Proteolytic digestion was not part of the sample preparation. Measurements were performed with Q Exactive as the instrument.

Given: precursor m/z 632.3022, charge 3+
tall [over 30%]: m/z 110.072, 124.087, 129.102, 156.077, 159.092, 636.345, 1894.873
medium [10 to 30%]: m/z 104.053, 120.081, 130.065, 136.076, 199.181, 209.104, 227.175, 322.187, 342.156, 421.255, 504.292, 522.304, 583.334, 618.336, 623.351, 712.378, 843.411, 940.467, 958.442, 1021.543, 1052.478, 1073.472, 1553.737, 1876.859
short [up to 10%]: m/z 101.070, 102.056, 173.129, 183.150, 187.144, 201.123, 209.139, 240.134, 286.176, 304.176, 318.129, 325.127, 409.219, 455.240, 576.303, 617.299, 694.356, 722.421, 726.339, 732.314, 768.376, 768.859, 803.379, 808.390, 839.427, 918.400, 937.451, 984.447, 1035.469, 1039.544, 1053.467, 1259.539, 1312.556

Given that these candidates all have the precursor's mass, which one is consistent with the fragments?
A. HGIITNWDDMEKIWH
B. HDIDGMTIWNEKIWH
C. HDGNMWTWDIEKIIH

A fits best. Matched ions (b and y): 16 for A, 7 for B and 1 for C.

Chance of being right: 99%
Identified fragments: 102.06 is imm(E), 104.05 is imm(M), 110.07 is imm(H), 156.08 is y1+, 159.09 is imm(W), 199.18 is internal II-CO, 227.18 is internal II, 342.16 is y2+, 421.26 is b4+, 455.24 is y3+, 504.29 is b5-H2O+, 522.30 is b5+, 583.33 is y4+, 618.34 is b6-H2O+, 636.35 is b6+, 712.38 is y5+, 768.86 is b13-NH3++, 843.41 is y6+, 937.45 is b8+, 958.44 is y7+, 1052.48 is b9+, 1073.47 is y8+, 1259.54 is y9+, 1312.56 is b11+, 1553.74 is b13+